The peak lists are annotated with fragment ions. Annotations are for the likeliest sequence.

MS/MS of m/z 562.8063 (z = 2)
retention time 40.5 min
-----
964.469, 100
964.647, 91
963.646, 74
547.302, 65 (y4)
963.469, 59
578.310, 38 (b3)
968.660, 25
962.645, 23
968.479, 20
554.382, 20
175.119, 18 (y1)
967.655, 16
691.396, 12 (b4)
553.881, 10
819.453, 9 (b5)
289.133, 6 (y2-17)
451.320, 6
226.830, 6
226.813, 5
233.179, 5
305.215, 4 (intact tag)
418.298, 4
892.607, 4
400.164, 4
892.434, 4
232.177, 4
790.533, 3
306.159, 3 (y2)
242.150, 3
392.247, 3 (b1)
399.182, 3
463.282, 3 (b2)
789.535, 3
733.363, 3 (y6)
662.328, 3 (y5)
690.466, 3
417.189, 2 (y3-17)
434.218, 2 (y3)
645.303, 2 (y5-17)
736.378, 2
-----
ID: (tmtpro)-SADIQMR (confidence 99%)
PTMs: a TMTpro tag on the N-terminus
Formula: C40[13C]7H82N12[15N]2O15S
Theoretical neutral mass: 1123.5980 Da
Error: +0.0 ppm
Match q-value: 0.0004
Measured neutral mass: 1123.598 Da
Order taken from the database: none

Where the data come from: The peptides result from digestion with trypsin. The mass spectrometer was Orbitrap Fusion Lumos.